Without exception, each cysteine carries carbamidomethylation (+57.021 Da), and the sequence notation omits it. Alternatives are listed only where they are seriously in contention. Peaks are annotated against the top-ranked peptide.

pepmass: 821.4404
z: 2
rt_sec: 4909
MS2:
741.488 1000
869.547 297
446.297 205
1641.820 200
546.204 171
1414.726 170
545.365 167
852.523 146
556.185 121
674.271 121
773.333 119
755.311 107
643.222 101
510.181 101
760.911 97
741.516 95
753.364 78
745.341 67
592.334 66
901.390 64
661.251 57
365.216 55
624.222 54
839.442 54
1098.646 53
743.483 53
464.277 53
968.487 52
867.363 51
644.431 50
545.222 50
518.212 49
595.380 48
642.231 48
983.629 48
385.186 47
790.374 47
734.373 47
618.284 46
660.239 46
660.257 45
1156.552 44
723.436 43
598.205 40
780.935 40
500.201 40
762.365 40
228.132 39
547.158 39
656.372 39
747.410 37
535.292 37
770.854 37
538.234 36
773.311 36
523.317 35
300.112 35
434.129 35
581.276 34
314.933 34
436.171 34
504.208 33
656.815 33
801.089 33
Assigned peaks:
m/z 446.297: y4
m/z 545.365: y5 +V
m/z 644.431: y6 +V
m/z 741.488: y7 +P
m/z 869.547: y8 +Q
m/z 1414.726: y13
m/z 228.132: b2 +NI
m/z 545.222: b5 +SDD
m/z 660.239: b6 +D
m/z 773.333: b7 +L
m/z 901.390: b8 +Q
m/z 852.523: y8-NH3
m/z 642.231: b6-H2O
m/z 643.222: b6-NH3
m/z 755.311: b7-H2O
m/z 745.341: a7
m/z 595.380: PVVSVL internal
Sequence: NISDDDLQPVVSVLK, 0.99
Mods: none
Elemental formula: C71H120N18O26
Calculated mass: 1640.8621 Da
Precursor mass error: +2.5 ppm
Protein match: Probable coatomer subunit gamma (sec21, P87140)
Taxon: Schizosaccharomyces pombe
Residues the ladder does not order: N1-I2, S3-D5, S12-K15

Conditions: Species sampled: Schizosaccharomyces pombe 927. The protein sample was treated with trypsin for digestion. Data were collected on timsTOF Pro.